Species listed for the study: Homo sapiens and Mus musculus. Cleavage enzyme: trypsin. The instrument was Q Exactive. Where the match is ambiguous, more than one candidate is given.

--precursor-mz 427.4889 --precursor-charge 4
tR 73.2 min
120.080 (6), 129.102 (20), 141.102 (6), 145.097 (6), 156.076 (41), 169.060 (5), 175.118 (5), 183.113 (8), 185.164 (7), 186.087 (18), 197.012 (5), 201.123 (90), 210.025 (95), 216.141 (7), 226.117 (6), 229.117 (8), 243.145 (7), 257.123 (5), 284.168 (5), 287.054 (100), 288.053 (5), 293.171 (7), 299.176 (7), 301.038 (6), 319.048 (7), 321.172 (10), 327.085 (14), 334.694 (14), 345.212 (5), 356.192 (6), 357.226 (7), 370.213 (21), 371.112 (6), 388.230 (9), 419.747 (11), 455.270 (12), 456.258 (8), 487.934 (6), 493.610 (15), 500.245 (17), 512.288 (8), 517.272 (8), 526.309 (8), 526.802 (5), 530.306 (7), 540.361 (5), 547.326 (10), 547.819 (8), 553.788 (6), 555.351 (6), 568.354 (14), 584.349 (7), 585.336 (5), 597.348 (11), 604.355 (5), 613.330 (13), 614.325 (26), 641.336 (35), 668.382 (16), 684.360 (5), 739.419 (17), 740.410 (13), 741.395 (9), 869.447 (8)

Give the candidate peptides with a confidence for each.
DLDRIAGQVAAANKKH - 99%

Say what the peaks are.
201.12 a2, 156.08 y1, 370.21 y7²⁺, 500.25 b4, 739.42 y7, 668.38 y6, 493.61 y14³⁺, 334.69 y6²⁺, 613.33 b5, 455.27 y13³⁺, 419.75 y8²⁺, 597.35 y5, 741.40 b7, 456.26 int DRIA, 229.12 b2, 526.31 y4, 869.45 b8, 512.29 y10²⁺, 299.18 y5²⁺, 356.19 int AGQV, 585.34 a5, 684.36 b6, 284.17 y2, 257.12 int AGQ

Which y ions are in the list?
y1, y2, y4, y5, y6, y7, y8, y10, y13 and y14.